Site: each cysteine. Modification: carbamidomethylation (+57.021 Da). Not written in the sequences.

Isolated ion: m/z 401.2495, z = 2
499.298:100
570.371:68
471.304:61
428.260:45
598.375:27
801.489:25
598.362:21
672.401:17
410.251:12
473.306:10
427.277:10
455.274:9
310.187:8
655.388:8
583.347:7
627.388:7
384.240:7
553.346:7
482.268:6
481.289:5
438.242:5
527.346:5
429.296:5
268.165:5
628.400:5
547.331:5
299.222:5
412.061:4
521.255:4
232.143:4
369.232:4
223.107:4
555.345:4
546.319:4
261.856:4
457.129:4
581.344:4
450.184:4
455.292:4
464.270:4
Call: RVATAVGK
ID confidence: 0.99
Elemental formula: C34H64N12O10; Monoisotopic mass: 800.4868 Da; Precursor mass error: -3.0 ppm; Bonds covered: 5 of 7; Neutral mass: 800.484 Da; Order not fixed by the main ion series: R1-V2, A3-T4
Peak assignments: 499.298 (b5) | 570.371 (a6) | 471.304 (a5) | 428.260 (b4) | 801.489 (p) | 598.362 (b6) | 410.251 (b4-H2O) | 310.187 (b3-NH3) | 655.388 (b7) | 627.388 (y7-H2O) | 482.268 (b5-NH3) | 481.289 (b5-H2O) | 299.222 (a3) | 546.319 (y6) | 581.344 (b6-NH3)

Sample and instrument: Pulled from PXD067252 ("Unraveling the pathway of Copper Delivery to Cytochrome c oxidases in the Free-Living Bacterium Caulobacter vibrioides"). The material is from Caulobacter vibrioides NA1000. Protease for the digest: trypsin. The peptides were measured on timsTOF Pro.